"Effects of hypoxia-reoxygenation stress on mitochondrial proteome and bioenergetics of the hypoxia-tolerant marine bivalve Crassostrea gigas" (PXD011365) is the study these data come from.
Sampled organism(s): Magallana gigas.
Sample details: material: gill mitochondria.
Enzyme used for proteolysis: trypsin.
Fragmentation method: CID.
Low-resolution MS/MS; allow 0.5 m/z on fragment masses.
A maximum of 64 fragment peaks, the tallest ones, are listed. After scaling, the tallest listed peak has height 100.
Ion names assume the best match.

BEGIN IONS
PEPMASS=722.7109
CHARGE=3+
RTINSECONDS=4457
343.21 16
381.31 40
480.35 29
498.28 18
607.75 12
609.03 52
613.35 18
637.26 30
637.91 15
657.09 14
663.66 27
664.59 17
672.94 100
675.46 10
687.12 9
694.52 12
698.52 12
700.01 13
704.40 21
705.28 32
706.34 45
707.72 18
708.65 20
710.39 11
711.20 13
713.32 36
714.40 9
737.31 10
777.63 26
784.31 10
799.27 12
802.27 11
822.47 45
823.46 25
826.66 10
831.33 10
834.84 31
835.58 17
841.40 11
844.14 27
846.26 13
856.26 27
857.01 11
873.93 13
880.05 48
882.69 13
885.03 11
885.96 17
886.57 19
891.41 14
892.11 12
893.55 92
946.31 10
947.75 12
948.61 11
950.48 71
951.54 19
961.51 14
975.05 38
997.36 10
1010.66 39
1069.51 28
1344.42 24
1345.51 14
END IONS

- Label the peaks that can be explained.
  y3+ (381.31); y4+ or b5-H2O+ (480.35); b5+ (498.28); b11++ (609.03); b6+ (613.35); b12++ (637.26); b13++ (672.94); y6-NH3+ (706.34); b7-H2O+ (710.39); b14-H2O++ (713.32); y14++ (777.63); y7+ (822.47); y15++ (834.84); b8+ (841.40); b16++ (844.14); y16++ (891.41); y8+ or b17++ (893.55); y9+ (950.48); y9+ iso1 (951.54); b18++ (975.05); b19++ (1010.66); b10+ (1069.51)

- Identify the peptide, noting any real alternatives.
  ATVLLDDINNFGAVNEVYAK (near certain, 99%)

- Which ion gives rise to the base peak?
  m/z 672.94 corresponds to b13++, i.e. the first 13 residues (ATVLLDDINNFGA), charge 2+.

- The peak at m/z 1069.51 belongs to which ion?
  What appears at m/z 1069.51 is b10+, namely the first 10 residues (ATVLLDDINN), charge 1+.

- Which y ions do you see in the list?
  y3, y7, y9, y14, y15 and y16.

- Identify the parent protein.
  Uncharacterized protein (A0A8W8IK76), residues 79 to 98.